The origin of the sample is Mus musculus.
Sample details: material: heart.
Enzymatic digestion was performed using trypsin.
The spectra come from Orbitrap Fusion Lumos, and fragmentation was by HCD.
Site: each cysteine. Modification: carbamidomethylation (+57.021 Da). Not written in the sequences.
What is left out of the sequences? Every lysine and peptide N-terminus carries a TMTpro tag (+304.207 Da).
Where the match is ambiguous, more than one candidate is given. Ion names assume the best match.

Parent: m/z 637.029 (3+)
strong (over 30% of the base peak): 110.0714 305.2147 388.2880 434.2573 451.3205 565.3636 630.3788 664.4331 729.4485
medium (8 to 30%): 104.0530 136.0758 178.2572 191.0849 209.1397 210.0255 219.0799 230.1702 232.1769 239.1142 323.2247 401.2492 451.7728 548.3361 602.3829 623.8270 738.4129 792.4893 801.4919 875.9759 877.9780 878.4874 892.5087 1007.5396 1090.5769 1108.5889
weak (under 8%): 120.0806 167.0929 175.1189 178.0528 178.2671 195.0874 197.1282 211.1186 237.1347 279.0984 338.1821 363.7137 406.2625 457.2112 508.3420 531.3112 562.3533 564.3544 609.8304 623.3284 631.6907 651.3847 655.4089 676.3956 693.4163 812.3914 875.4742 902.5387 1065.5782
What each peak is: [(451.3205, "y1+ +K"), (565.3636, "y2+ +N"), (664.4331, "y3+ +V"), (801.4919, "y4+ +H"), (401.2492, "y4++"), (902.5387, "y5+ +T"), (451.7728, "y5++"), (738.4129, "y10++"), (434.2573, "b1+ +E"), (531.3112, "b2+ +P"), (630.3788, "b3+ +V"), (729.4485, "b4+ +V"), (892.5087, "b5+ +Y"), (1007.5396, "b6+ +D"), (1108.5889, "b7+ +T"), (623.3284, "b8++ +H"), (548.3361, "y2-NH3+"), (1090.5769, "b7-H2O+"), (406.2625, "a1+"), (602.3829, "a3+"), (197.1282, "internal PV"), (209.1397, "internal HV-CO"), (211.1186, "internal TH-CO"), (237.1347, "internal HV"), (239.1142, "internal TH"), (279.0984, "internal YD"), (338.1821, "internal THV"), (110.0714, "immonium H"), (136.0758, "immonium Y"), (305.2147, "intact tag"), (623.8270, "b8++ isotope")]
Leading candidate: EPVVYDTHVNK
Estimated probability: 0.99
Could also be: none found
PTMs: only the fixed ones | Share of listed intensity explained: 69% | Cleavages seen: 10 of 10 | Protein: Titin (Ttn, A2ASS6) | Organism: Mus musculus | Neutral mass: 1908.065 Da